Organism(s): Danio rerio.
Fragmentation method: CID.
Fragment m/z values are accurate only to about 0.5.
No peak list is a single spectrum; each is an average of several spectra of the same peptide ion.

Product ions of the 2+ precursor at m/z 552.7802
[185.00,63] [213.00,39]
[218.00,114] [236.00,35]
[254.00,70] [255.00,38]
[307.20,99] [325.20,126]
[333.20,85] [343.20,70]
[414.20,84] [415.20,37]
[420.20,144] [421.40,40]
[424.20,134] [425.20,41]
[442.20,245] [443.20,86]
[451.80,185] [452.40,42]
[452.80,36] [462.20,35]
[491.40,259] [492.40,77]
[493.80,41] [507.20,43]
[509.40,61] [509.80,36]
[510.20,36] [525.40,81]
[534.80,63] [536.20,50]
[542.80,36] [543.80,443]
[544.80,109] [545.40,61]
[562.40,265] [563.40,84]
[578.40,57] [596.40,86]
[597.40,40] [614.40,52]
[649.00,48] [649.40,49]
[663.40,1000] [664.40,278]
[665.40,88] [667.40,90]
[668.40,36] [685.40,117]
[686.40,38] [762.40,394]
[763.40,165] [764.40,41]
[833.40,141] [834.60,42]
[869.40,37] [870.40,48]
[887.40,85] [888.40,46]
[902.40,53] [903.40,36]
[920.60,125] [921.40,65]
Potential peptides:
  SPSAVTAASDAK | near certain
PTMs: none | Molecular formula: C45H77N13O19 | Calculated mass: 1103.5459 Da
Peak assignments: b(4)-H2O at 325.20, y(3) at 333.20, b(4) at 343.20, a(5) at 414.20, y(4) at 420.20, y(4) iso1 at 421.40, b(5)-H2O at 424.20, b(5) at 442.20, b(5) iso1 at 443.20, y(5) at 491.40, y(5) iso1 at 492.40, y(11)(2+) at 509.40, precursor-H2O(2+) at 543.80, y(6) at 562.40, y(6) iso1 at 563.40, b(7)-H2O at 596.40, b(7)-H2O iso1 at 597.40, b(7) at 614.40, y(7) at 663.40, y(7) iso1 at 664.40, b(8)-H2O at 667.40, b(8)-H2O iso1 at 668.40, b(8) at 685.40, b(8) iso1 at 686.40, y(8) at 762.40, y(8) iso1 at 763.40, y(9) at 833.40, y(9) iso1 at 834.60, b(10)-H2O at 869.40, b(10) at 887.40, b(10) iso1 at 888.40, y(10)-H2O at 902.40, y(10) at 920.60, y(10) iso1 at 921.40